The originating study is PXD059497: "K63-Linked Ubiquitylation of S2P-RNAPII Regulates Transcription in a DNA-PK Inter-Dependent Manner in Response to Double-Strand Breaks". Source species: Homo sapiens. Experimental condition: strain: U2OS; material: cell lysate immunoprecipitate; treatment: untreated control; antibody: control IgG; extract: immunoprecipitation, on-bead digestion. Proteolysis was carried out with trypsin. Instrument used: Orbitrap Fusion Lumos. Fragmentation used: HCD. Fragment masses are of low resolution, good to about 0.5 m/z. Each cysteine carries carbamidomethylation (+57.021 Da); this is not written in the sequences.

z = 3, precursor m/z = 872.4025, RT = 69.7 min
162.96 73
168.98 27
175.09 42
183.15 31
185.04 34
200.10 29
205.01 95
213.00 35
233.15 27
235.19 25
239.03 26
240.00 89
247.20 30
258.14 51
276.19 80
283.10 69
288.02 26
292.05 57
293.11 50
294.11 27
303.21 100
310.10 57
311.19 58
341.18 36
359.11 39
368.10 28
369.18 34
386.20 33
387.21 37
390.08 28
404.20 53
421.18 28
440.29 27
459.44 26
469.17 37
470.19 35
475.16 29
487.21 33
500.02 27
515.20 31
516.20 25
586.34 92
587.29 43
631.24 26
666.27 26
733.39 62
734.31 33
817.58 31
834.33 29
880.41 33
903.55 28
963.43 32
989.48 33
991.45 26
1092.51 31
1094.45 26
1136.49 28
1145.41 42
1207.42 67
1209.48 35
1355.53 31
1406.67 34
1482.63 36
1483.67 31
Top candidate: KAEGTVFTEEDFQKFQQEYFGS (prob. 99%)
Mods: none; Chemical formula: C119H167N27O40; Precursor error: -0.3 ppm; Matched intensity: 32%; Cleavages seen: 13 of 21; Protein: Active regulator of SIRT1 (RPS19BP1, Q86WX3); Residues: 115-136; Protein's organism: Homo sapiens; Observed mass: 2614.186 Da; Order taken from the database: K1-A2, E3-G4, K14-Y19, G21-S22
Peak assignments: y2 162.96, b2 200.10, b5-H2O++ 235.19, y3 310.10, b4-H2O 368.10, b4-NH3 369.18, b4 386.20, b5-H2O 469.17, b5 487.21, b6 586.34, b6 M+1 587.29, y10++ 631.24, b7 733.39, b7 M+1 734.31, b8 834.33, b9 963.43, b10 1092.51, b11 1207.42, b13 1482.63, b13 M+1 1483.67